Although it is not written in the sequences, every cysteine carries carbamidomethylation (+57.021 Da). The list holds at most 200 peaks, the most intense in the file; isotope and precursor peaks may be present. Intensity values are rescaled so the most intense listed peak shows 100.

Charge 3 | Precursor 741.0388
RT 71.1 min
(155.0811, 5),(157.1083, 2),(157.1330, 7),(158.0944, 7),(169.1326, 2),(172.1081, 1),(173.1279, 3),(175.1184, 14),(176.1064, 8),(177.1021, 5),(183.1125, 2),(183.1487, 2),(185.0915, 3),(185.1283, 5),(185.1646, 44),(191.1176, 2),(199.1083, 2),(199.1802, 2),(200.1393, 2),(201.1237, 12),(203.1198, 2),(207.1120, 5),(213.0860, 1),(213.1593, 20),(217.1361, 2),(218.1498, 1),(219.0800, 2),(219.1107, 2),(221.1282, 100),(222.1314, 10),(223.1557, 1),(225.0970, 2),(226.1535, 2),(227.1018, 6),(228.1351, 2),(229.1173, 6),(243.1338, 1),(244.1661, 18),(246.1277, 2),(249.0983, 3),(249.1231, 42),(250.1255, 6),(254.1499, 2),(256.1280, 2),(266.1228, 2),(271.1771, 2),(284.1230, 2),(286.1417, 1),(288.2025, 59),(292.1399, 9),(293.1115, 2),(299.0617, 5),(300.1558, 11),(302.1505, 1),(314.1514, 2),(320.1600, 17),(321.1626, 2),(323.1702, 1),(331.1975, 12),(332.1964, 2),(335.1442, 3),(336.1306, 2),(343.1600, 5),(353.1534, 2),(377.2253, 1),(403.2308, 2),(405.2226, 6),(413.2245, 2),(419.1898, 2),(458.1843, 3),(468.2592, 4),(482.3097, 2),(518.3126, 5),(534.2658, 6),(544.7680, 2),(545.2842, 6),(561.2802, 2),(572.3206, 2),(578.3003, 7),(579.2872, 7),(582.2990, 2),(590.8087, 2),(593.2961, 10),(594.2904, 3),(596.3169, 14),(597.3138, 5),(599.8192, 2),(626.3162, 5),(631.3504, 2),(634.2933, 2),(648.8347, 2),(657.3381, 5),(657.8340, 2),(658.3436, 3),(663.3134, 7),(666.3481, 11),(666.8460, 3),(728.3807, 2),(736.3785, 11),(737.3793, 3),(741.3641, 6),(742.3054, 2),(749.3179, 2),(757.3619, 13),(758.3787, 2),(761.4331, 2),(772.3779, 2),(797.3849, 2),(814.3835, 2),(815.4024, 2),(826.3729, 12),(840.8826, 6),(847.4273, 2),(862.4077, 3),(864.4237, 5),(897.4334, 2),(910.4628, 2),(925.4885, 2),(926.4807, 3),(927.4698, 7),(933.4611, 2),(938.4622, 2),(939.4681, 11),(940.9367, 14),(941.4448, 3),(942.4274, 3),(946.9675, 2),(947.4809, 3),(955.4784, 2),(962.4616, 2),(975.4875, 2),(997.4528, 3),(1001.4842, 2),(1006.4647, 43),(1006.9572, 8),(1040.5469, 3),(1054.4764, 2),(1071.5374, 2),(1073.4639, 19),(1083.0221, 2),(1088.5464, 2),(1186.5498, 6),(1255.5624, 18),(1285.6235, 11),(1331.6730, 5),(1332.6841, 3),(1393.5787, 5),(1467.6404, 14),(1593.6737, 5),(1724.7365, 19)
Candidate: TFALDLNDPGHILW[Dioxidation]QHSPK
Assignment confidence: 90%
Mods: dioxidation on W14 | Mass error: -0.8 ppm | Explained intensity: 35% | Bond coverage: 10 of 18 | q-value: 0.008 | Order not shown by the fragments: T1-F2, L4-D8, P9-H11, P18-K19
Peak labels: 221.1282 a2, 222.1314 a2 isotope, 226.1535 y2-H2O, 244.1661 y2, 249.1231 b2, 250.1255 b2 isotope, 292.1399 internal PGH, 300.1558 internal ALD, 302.1505 b3-H2O, 320.1600 b3, 321.1626 b3 isotope, 331.1975 y3, 332.1964 internal FAL, 343.1600 internal DLN, 405.2226 internal PGHI, 458.1843 internal DLND, 468.2592 y4, 578.3003 y5-H2O, 579.2872 y5-NH3, 582.2990 internal HILW[Dioxidation], 596.3169 y5, 657.3381 y11-H2O^2, 657.8340 y11-H2O^2 isotope, 666.3481 y11^2, 666.8460 y11^2 isotope, 736.3785 internal PGHILW[Dioxidation], 737.3793 internal PGHILW[Dioxidation] isotope, 758.3787 b7-NH3, 772.3779 y13-NH3^2, 814.3835 y6, 927.4698 y7, 1040.5469 y8, 1331.6730 y11, 1332.6841 y11 isotope

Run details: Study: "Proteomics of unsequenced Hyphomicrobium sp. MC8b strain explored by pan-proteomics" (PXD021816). The biological material was derived from Hyphomicrobium sp. MC8b. The sample: strain: MC8b; material: cells; medium: mineral minimal medium; time: exponential phase; genome: PRJEB40967. enzyme=trypsin. These spectra were measured on Q Exactive HF.